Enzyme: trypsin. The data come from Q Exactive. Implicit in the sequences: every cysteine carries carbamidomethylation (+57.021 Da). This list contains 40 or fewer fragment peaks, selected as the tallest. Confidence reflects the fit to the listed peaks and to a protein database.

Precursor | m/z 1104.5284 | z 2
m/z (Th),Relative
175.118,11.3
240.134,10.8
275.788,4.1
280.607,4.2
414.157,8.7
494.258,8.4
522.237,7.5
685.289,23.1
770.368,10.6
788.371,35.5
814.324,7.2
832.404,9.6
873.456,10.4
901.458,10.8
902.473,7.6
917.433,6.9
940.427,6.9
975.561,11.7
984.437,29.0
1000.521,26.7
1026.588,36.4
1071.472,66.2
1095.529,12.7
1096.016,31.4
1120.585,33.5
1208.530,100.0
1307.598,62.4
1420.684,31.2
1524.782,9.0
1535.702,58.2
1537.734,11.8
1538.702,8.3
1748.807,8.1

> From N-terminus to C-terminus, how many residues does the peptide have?
20 residues.

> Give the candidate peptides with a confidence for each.
ISGASEKDIVHSGLEYSMER
Est. probability: 0.99

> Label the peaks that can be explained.
- 175.118: y1
- 240.134: b3-H2O
- 522.237: y4
- 685.289: y5
- 770.368: b8-H2O
- 788.371: b8
- 814.324: y6
- 832.404: y14 2+
- 901.458: b9
- 984.437: y8
- 1000.521: b10
- 1071.472: y9
- 1095.529: precursor-H2O 2+
- 1096.016: precursor-NH3 2+
- 1208.530: y10
- 1307.598: y11
- 1420.684: y12
- 1535.702: y13

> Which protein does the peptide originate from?
glutamate dehydrogenase [NAD(P)(+)] (MEDL_31120, A0A8S3SAR2), residues 495 to 514.